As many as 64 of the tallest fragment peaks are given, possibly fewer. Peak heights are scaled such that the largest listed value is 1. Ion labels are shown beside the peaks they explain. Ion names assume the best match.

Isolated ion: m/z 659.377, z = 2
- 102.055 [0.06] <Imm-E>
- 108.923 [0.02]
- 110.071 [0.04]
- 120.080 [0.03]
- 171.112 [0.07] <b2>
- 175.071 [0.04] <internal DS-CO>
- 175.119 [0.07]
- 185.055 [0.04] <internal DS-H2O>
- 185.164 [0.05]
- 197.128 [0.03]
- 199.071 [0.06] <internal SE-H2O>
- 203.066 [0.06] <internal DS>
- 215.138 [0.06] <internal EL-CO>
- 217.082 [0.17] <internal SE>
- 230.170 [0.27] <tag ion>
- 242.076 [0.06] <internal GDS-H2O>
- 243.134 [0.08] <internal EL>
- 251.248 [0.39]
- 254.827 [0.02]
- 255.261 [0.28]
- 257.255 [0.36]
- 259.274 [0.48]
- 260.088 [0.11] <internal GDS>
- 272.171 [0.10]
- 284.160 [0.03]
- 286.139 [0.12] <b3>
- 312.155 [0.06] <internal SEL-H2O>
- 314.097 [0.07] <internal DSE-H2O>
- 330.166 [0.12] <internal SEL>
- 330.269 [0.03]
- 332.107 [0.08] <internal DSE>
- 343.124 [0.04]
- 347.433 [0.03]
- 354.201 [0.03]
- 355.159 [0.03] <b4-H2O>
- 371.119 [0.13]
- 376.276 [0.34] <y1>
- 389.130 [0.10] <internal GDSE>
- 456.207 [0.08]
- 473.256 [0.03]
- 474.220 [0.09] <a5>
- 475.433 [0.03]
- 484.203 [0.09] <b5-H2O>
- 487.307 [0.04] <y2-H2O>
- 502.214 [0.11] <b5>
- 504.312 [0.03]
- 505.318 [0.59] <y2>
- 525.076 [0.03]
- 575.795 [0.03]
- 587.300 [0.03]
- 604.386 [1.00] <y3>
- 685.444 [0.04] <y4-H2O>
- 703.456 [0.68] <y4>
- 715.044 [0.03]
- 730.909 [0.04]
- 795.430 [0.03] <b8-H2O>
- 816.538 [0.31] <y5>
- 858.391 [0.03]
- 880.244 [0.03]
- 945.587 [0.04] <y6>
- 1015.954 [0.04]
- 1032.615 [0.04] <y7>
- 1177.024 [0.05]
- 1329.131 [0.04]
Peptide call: IGDSELVVEK[+229.1629]
Conf.: very high
Competing matches: -
Monoisotopic mass: 1316.7390 Da
Matched intensity: 65%
Bond coverage: 8 of 9
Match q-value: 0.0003
Taxon: Mytilus galloprovincialis
Observed mass: 1316.739 Da
Order not shown by the fragments: I1-G2

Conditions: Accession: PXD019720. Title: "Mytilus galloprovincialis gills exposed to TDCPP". The sample was prepared from Mytilus galloprovincialis. Experimental condition: run type: fraction series; material: gills; mixed conditions: control, solvent control (acetone) and TDCPP 10 µg/L at 7 and 28 days; extract: high pH reversed-phase peptide fraction; fraction: fraction 1. Proteins were digested with trypsin. Measurements were performed with LTQ Orbitrap Elite as the instrument.